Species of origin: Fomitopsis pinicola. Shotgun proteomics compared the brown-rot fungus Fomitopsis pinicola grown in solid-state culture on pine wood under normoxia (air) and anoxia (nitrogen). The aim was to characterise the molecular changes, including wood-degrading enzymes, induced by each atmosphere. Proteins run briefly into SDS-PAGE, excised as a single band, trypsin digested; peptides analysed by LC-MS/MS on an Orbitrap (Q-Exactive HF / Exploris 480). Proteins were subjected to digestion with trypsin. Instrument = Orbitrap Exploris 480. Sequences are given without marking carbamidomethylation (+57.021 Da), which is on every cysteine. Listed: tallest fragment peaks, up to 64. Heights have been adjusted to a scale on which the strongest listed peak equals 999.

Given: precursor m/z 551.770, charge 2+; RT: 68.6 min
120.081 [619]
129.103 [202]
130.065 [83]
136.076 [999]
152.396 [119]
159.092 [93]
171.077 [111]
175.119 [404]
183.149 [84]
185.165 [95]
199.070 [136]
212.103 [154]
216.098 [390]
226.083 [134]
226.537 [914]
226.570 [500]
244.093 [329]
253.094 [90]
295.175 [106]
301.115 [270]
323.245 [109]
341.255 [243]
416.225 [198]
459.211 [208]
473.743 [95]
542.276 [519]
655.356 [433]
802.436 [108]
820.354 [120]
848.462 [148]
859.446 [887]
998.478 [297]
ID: NEGFLGFYR
ID confidence: almost certain, 99%
Modifications: none
Formula: C52H71N13O14
Explained intensity: 55%
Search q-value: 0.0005
From protein: Mitochondrial aspartate-glutamate transporter AGC1 (FOMPIDRAFT_1022455, S8FQH4)
Measured neutral mass: 1101.525 Da
Residues the ladder does not order: N1-E2, G6-Y8
Assignments:
120.081 [619] F immonium
129.103 [202] unknown
130.065 [83] unknown
136.076 [999] Y immonium
152.396 [119] unknown
159.092 [93] unknown
171.077 [111] unknown
175.119 [404] y1
183.149 [84] unknown
185.165 [95] unknown
199.070 [136] unknown
212.103 [154] unknown
216.098 [390] a2
226.083 [134] b2-H2O
226.537 [914] unknown
226.570 [500] unknown
244.093 [329] b2
253.094 [90] unknown
295.175 [106] unknown
301.115 [270] b3
323.245 [109] unknown
341.255 [243] unknown
416.225 [198] unknown
459.211 [208] unknown
473.743 [95] unknown
542.276 [519] y4
655.356 [433] y5
802.436 [108] y6
820.354 [120] unknown
848.462 [148] unknown
859.446 [887] y7
998.478 [297] unknown